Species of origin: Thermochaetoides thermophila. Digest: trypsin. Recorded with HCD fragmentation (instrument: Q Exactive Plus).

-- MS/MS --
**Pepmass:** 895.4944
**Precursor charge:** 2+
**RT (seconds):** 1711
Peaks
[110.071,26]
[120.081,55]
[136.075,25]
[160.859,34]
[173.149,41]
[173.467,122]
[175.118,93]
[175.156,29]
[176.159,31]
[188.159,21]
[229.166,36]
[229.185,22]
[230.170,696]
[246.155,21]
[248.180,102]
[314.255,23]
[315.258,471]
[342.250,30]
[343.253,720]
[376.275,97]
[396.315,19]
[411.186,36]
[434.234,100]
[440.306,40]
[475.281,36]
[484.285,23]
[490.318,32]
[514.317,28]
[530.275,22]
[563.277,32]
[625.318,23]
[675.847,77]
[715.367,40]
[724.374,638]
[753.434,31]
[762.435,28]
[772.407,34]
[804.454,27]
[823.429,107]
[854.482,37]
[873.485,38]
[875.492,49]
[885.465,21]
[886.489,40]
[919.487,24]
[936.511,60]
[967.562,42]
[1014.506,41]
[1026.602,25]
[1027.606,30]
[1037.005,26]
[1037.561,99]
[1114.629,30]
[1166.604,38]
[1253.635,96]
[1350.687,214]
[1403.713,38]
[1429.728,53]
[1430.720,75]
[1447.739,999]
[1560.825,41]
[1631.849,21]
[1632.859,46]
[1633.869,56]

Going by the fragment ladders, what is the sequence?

The precursor has m/z 895.4944 and charge 2+, which gives a neutral mass of 1788.974 Da.

We read the y series from the C-terminus, starting from water plus a proton (19.018):
y1 175.118: +156.100 = R
y2 246.155: +71.037 = A
y4 434.234: +188.079 = a mass that would fit G + M, or S + T
y5 563.277: +129.043 = E
y7 823.429: +260.152 = a mass that would fit F + L/I
y8 936.511: +113.082 = L/I
y9 1037.561: +101.050 = T
y10 1166.604: +129.043 = E
y11 1253.635: +87.031 = S
y12 1350.687: +97.052 = P
y13 1447.739: +97.052 = P
What is left from the last y ion to MH+: 342.24 = L/I with the terminal +229.16

b series read N-terminus first; origin at a proton (1.007):
b1 343.253: +342.246 = L/I with the terminal +229.16
b2 440.306: +97.053 = P
b 753.434: +313.128 = a gap that this step does not resolve
b 854.482: +101.048 = T
b 967.562: +113.080 = L/I
b 1114.629: +147.067 = F

The complement of y 563.277 lies 113.08 from b 1114.629: L/I

Together the steps give (tmt)-LPPSETLFLE<188.079>AR, with each open stretch written as its mass. L stands for leucine or isoleucine, which have the same mass.

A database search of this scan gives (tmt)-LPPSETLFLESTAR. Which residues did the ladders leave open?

ST accounts for the 188.079 gap (calc. 188.080).
Whole peptide: calculated 1788.982 Da, measured 1788.974.

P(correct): 99%
Fragment annotation:
imm(F)	120.081
y1	175.118
whole tag	230.170
y2	246.155
a1	315.258
b1	343.253
internal-PPSE	411.186
y4	434.234
b2	440.306
y5	563.277
internal-PPSETL	625.318
y12^2	675.847
y13-H2O^2	715.367
y13^2	724.374
b5	753.434
y7	823.429
b6	854.482
precursor-H2O^2	886.489
y8-NH3	919.487
y8	936.511
b7	967.562
y9	1037.561
b8	1114.629
y10	1166.604
y11	1253.635
y12	1350.687
y13-H2O	1429.728
y13-NH3	1430.720
y13	1447.739